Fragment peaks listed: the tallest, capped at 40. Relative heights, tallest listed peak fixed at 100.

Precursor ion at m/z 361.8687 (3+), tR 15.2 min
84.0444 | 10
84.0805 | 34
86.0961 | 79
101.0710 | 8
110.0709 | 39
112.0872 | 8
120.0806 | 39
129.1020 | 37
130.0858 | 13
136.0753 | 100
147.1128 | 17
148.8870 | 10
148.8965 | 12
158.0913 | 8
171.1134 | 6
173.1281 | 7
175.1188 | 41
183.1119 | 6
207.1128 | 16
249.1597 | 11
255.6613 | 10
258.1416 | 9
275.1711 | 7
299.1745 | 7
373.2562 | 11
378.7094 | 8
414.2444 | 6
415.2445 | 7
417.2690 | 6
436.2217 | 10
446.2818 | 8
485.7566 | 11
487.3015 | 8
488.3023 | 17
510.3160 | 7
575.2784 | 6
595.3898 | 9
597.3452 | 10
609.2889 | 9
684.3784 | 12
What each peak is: 86.0961 Imm-L/I, 110.0709 Imm-H, 112.0872 Imm-R-NH3, 158.0913 a2, 175.1188 y1, 255.6613 y4^2+, 299.1745 b3, 373.2562 y3, 510.3160 y4, 597.3452 y5, 684.3784 y6
Best candidate: ANLTSSHVVR (very high)
Precursor mass error: +0.9 ppm
Intensity explained: 34%
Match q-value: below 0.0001
Protein match: Carrier superfamily protein (TGME49_248320, A0A125YYN4)
Location: 42-51
Organism: Toxoplasma gondii
Precursor neutral mass: 1082.584 Da
Order not shown by the fragments: A1-L3

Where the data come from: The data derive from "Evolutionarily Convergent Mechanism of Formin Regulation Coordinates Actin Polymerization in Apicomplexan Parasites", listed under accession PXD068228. Source organism: Toxoplasma gondii ME49. The sample: strain: ME49; extract: in-gel tryptic digest. Protease: trypsin. Instrument: Orbitrap Eclipse.